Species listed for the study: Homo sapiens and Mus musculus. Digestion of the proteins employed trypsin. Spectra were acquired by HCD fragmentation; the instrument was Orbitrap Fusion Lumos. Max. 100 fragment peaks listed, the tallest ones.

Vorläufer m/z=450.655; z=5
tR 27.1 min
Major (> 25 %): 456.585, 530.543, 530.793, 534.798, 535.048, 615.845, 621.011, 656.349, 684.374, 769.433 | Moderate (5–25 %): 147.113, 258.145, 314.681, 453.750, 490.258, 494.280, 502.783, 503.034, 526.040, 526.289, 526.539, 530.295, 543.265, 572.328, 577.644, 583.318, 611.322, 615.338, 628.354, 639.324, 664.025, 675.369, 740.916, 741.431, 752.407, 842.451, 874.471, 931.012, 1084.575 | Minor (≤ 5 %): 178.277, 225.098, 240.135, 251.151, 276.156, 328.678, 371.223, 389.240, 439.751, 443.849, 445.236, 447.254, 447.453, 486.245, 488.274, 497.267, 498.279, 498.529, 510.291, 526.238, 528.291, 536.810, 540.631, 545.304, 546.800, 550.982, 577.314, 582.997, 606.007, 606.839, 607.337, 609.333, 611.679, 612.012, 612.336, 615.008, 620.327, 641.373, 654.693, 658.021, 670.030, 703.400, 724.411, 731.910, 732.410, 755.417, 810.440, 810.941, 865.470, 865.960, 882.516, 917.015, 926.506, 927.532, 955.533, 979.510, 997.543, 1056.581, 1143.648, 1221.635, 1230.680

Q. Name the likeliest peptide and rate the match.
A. IQRSNGLIHSANVRTVNLEK
Confidence: 0.99

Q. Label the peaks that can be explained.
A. 147.113 y1, 276.156 y2, 389.240 y3, 703.400 y6, 536.810 y9^2+, 1143.648 y10, 572.328 y10^2+, 1230.680 y11, 615.845 y11^2+, 684.374 y12^2+, 456.585 y12^3+, 740.916 y13^2+, 494.280 y13^3+, 550.982 y15^3+, 926.506 y17^2+, 656.349 b6, 328.678 b6^2+, 769.433 b7, 882.516 b8, 510.291 b9^2+, 582.997 b16^3+, 931.012 b17^2+, 621.011 b17^3+, 258.145 y2-H2O, 606.839 y11-H2O^2+, 607.337 y11-NH3^2+, 675.369 y12-H2O^2+, 731.910 y13-H2O^2+, 732.410 y13-NH3^2+, 874.471 y16-NH3^2+, 639.324 b6-NH3, 752.407 b7-NH3, 865.470 b16-NH3^2+, 628.354 a6, 447.254 precursor-NH3^5+, 486.245 QRSN internal, 447.453 precursor-NH3^5+ isotope

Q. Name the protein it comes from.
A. Kinesin-like protein KIF2C (KIF2C, Q99661, Homo sapiens), residues 19 to 38.

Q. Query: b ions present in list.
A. b6, b7, b8, b9, b16 and b17.